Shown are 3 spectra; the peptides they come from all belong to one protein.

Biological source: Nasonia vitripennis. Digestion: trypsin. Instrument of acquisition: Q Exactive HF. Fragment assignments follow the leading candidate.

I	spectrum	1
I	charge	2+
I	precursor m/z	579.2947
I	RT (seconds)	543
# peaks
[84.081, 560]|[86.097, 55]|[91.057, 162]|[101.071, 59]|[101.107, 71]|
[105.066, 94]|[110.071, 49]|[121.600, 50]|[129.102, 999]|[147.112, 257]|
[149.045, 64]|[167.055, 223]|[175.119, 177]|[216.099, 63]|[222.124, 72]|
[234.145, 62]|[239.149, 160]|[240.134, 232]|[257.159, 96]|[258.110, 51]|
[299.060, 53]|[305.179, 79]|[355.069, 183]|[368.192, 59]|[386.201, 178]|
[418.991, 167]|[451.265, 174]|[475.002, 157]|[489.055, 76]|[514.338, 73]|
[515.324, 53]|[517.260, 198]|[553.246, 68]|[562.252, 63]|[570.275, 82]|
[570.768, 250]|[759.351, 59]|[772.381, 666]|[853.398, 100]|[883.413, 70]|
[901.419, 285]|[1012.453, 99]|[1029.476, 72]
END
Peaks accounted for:
84.081: imm. K-NH3
101.071: imm. Q
101.107: a1
129.102: y1-H2O
147.112: y1
234.145: y2
239.149: b2-H2O
240.134: b2-NH3
257.159: b2
305.179: y3
368.192: b3-H2O
386.201: b3
517.260: y5
772.381: y8
853.398: b8
883.413: y9-H2O
901.419: y9
1012.453: y10-NH3
1029.476: y10
Top candidate: KQEPSAPDASK (99%)

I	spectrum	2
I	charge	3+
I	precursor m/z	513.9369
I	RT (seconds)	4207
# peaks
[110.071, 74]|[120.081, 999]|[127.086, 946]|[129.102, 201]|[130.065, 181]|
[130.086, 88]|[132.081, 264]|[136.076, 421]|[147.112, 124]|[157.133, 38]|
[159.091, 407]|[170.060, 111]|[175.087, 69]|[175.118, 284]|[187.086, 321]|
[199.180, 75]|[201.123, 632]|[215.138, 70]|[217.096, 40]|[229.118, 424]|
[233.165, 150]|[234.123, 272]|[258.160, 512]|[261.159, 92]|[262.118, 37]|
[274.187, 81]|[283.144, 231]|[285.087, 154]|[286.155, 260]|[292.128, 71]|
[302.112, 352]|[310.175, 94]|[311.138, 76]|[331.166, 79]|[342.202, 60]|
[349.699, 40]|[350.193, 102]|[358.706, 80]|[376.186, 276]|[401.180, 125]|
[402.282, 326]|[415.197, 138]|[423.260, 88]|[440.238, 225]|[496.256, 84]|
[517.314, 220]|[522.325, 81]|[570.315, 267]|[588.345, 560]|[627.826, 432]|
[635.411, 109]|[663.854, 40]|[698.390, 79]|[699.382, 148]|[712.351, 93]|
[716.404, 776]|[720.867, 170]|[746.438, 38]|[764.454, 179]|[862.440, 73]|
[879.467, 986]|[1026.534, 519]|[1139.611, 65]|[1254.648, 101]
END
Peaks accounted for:
120.081: imm. F
136.076: imm. Y
159.091: imm. W
175.118: y1
201.123: int DL-CO
229.118: int DL
233.165: int LF-CO
258.160: a2
261.159: int LF
274.187: y2
283.144: int FY-CO
286.155: b2
292.128: int YQ
302.112: int WD
311.138: int FY
349.699: y6-H2O^2
350.193: y6-NH3^2
358.706: y6^2
376.186: int DLF
401.180: b3
402.282: y3
415.197: int WDL
440.238: y7^2
496.256: b4-H2O
570.315: y9^2
588.345: y5
627.826: y10^2
698.390: y6-H2O
699.382: y6-NH3
712.351: y11-NH3^2
716.404: y6
720.867: y11^2
862.440: y7-NH3
879.467: y7
1026.534: y8
1139.611: y9
1254.648: y10
Top candidate: VWDLFYQADKVR (99%)
Probable second peptide in the scan: NFELVLYK, charge 2, m/z 513.29; its peaks: y1 147.112, b2 262.118, y2 310.175, y3 423.260, y4 522.325, y5 635.411, y6 764.454

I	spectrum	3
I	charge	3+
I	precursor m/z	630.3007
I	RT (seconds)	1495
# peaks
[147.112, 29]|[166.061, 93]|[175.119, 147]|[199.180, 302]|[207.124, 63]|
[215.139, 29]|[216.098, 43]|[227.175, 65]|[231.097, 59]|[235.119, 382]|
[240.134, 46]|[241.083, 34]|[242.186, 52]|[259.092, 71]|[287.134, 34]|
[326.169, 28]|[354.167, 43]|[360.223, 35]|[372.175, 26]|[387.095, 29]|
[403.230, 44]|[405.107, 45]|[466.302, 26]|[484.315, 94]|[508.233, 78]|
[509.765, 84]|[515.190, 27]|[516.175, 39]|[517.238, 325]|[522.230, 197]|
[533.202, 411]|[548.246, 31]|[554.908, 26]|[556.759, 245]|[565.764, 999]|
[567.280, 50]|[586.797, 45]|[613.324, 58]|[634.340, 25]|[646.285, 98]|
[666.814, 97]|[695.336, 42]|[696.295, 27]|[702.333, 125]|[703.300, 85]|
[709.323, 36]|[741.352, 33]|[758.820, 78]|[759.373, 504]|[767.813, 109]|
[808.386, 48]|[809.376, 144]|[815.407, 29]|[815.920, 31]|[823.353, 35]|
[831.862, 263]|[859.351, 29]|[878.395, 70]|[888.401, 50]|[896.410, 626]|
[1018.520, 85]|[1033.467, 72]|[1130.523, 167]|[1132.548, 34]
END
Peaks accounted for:
175.119: y1
199.180: a2
207.124: int PH-CO
227.175: b2
235.119: int PH
242.186: int LK
287.134: y2-NH3
387.095: int EC(cam)D-H2O
403.230: y3
405.107: int EC(cam)D
466.302: b4-H2O
484.315: b4
508.233: y8-H2O^2
517.238: y8^2
533.202: int KEC(cam)D
554.908: y13^3
556.759: y9-H2O^2
565.764: y9^2
695.336: y5
703.300: y11^2
759.373: b6
767.813: y12^2
809.376: y6
823.353: y13-NH3^2
831.862: y13^2
878.395: y7-H2O
888.401: y14^2
896.410: y7
1033.467: y8
1130.523: y9
Top candidate: LLKEC(cam)DPHSNEYVER (99%)

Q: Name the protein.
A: Eukaryotic translation initiation factor 3 subunit C (A0A7M7QF20).

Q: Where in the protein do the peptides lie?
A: KQEPSAPDASK (186-196), LLKECDPHSNEYVER (433-447), VWDLFYQADKVR (729-740).

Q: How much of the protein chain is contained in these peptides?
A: That is 38 of 886 residues, so 4%.